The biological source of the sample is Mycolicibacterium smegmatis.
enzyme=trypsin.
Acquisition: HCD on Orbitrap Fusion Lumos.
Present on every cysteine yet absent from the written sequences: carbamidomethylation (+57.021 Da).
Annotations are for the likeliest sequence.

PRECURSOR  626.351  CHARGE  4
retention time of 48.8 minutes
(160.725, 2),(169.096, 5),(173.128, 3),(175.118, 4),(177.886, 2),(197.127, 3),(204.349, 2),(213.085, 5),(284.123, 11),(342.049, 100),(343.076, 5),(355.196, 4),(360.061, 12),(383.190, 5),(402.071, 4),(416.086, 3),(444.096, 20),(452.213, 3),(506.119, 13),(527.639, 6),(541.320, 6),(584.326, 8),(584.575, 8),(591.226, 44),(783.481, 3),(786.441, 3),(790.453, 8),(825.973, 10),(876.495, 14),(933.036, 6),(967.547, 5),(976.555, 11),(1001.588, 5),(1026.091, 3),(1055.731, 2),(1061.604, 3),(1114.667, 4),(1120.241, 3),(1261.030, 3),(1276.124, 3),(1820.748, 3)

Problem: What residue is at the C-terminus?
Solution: Arginine [R].

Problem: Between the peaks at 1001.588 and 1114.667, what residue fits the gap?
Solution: The step is 113.079; leucine or isoleucine (L/I) has residue mass 113.084 and matches it.

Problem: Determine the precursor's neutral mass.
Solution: 2501.375 Da, from (m/z − 1.00728) × 4.

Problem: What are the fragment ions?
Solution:
* 175.118 = y(1)
* 783.481 = y(7)
* 1001.588 = y(9)
* 1114.667 = y(10)
* 790.453 = y(14)²⁺
* 825.973 = y(15)²⁺
* 876.495 = y(16)²⁺
* 933.036 = y(17)²⁺
* 976.555 = y(18)²⁺
* 1026.091 = y(19)²⁺
* 1061.604 = y(20)²⁺
* 584.326 = y(22)⁴⁺
* 169.096 = b(2)
* 452.213 = b(5)
* 967.547 = y(18)-H2O²⁺
* 284.123 = internal APD
* 383.190 = internal PDAV
* 584.575 = y(22)⁴⁺ isotope

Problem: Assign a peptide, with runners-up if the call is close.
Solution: PAPDAVSLTATNIHLAFGPNKVLR, confident